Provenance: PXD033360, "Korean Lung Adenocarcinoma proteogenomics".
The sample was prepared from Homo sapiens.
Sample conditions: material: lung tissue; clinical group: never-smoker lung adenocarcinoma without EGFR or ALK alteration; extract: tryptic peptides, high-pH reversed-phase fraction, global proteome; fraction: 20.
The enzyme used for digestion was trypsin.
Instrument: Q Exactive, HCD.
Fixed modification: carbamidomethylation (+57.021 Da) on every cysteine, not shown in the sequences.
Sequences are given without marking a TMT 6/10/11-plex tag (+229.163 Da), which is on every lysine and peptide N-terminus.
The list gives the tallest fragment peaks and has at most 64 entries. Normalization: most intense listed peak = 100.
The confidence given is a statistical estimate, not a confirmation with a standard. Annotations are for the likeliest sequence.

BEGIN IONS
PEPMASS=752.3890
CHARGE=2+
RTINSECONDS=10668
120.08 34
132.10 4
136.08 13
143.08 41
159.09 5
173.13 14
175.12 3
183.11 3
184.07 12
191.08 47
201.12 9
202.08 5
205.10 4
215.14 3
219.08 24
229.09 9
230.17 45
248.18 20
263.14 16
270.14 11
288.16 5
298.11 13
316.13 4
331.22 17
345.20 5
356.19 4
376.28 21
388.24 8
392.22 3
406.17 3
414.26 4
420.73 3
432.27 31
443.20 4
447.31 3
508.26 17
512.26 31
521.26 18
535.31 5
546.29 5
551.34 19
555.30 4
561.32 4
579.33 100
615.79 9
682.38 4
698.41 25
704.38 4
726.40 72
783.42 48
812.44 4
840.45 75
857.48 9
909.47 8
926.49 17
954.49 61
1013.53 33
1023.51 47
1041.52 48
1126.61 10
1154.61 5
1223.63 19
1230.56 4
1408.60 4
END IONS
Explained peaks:
132.10 → y1
263.14 → y2
331.22 → b1
432.27 → b2
579.33 → b3
726.40 → b4
783.42 → b5
840.45 → b6
954.49 → b7
1041.52 → b8
1154.61 → b9
414.26 → b2-H2O
561.32 → b3-H2O
1023.51 → b8-H2O
1223.63 → b10-H2O
551.34 → a3
698.41 → a4
812.44 → a6
926.49 → a7
1013.53 → a8
1126.61 → a9
173.13 → internal SI-CO
183.11 → internal SI-H2O
184.07 → internal NS-H2O
191.08 → internal SM-CO
201.12 → internal SI
202.08 → internal NS
205.10 → internal FG
219.08 → internal SM
229.09 → internal GGN
270.14 → internal SIS-H2O
288.16 → internal SIS
316.13 → internal GGNS
120.08 → F immonium
230.17 → tag ion
Proposed peptide: TTFFGGNSISMI
ID confidence: 99%
PTMs: only the fixed ones
Elemental formula: C65[13C]4H107N14[15N]O20S
Protein's organism: Homo sapiens
Measured neutral mass: 1502.763 Da
Specificity: one end was not made by the enzyme